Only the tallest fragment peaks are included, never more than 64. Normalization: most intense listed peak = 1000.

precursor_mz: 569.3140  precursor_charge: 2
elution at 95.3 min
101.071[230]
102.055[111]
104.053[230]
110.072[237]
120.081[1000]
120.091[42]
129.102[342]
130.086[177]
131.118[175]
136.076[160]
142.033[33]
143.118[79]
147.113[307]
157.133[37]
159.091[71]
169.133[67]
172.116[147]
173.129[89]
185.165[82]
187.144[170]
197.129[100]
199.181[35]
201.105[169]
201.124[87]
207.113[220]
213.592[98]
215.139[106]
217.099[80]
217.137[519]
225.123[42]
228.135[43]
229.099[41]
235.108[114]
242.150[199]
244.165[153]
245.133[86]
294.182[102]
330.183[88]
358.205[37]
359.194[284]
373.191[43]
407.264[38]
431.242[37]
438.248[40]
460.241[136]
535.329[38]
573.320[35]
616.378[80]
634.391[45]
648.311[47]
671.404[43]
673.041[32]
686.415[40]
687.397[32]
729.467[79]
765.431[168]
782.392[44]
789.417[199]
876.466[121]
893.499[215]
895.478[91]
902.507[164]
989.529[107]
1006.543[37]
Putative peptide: MLQMVQLFK
Probability: 0.99
Theoretical neutral mass: 1136.6086 Da
Cleavages seen: 7 of 8
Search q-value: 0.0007
Fragment assignments:
immonium F 120.081
a2 217.137
y1-H2O 129.102
y1 147.113
immonium M 104.053
immonium Q 101.071
y7 893.499
y1-NH3 130.086
y6 765.431
y7-NH3 876.466
y2 294.182
b2 245.133
y5 634.391
b3 373.191
y4 535.329
y3 407.264

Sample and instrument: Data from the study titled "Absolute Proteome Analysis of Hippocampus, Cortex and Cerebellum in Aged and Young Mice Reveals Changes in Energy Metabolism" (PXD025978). The sample comes from Mus musculus. Sample conditions: strain: C57BL/10J; extract: SDS lysate, MED FASP LysC and trypsin digest. Proteins were digested with trypsin. The mass spectrometer used was Q Exactive HF, with HCD as the fragmentation method.